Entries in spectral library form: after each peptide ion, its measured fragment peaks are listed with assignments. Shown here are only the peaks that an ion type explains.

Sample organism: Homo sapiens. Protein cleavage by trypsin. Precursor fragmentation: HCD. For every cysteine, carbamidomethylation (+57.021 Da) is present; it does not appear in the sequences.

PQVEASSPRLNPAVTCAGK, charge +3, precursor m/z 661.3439
129.1017 149 y1-H2O
130.0858 60 y1-NH3
133.0423 52 imm(C(cam))
147.1124 159 y1
198.1237 269 a2
204.1339 215 y2
226.1187 877 b2
275.1707 118 y3
325.1872 196 b3
454.2278 102 b4
536.2497 113 y5
642.3479 83 y12++
655.6689 320 p-NH3+++
674.3519 60 b13++
674.8555 68 b13++ isotope
685.8629 100 y13++
729.3799 203 y14++
764.8984 321 y15++
803.4052 82 y8
829.4191 596 y16++
878.9554 999 y17++
934.4683 169 b9-H2O
942.9877 386 y18++
Match confidence: 99%